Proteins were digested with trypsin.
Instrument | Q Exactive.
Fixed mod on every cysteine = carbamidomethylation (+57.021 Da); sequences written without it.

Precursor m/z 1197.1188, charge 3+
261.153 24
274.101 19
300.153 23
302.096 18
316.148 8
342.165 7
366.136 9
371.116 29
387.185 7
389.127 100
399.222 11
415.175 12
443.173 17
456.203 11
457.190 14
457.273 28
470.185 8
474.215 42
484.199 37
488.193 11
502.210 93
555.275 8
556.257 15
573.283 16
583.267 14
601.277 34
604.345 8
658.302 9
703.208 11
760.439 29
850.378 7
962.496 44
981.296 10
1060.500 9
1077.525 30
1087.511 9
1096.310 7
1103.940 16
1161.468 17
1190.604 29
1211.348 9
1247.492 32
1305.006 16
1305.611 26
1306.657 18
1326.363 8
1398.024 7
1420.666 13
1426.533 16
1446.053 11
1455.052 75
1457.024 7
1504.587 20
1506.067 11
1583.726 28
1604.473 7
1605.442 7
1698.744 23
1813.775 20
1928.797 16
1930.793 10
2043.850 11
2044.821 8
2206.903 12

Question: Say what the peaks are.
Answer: y(2)+ = 261.15, y(4)+ = 457.27, y(5)+ = 604.35, y(6)+ = 760.44, y(8)+ = 962.50, y(9)+ = 1077.53, y(10)+ = 1190.60, y(11)+ = 1305.61, y(12)+ = 1420.67, y(13)+ = 1583.73, y(14)+ = 1698.74, y(15)+ = 1813.78, y(16)+ = 1928.80, y(17)+ = 2043.85, y(18)+ = 2206.90, y(18)++ = 1103.94, y(19)++ = 1161.47, y(21)++ = 1247.49, y(22)++ = 1305.01, y(24)++ = 1398.02, y(25)++ = 1426.53, y(26)++ = 1455.05, y(27)++ = 1504.59, y(9)-NH3+ = 1060.50, y(26)-H2O++ = 1446.05, b(4)-H3PO4+ = 371.12, b(5)-H3PO4+ = 484.20, b(6)-H3PO4+ = 583.27, internal-ADL = 300.15, internal-DAD = 302.10, internal-IDS = 316.15, internal-ADLV = 399.22

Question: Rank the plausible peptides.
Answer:
  S(ph)DADLVGGGEDGDDYDDDDYDDIDSDRFPVNK (prob. 99%)

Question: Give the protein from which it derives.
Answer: Receptor-type tyrosine-protein phosphatase zeta (Ptprz1, Q62656, Rattus norvegicus), residues 1416 to 1447.

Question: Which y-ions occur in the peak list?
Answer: y2, y4, y5, y6, y8, y9, y10, y11, y12, y13, y14, y15, y16, y17, y18, y19, y21, y22, y24, y25, y26 and y27.

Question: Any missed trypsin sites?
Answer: Count: 1. Location: after R27.

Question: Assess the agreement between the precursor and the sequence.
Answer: The calculated m/z is 1197.1235, so the error is -3.9 ppm.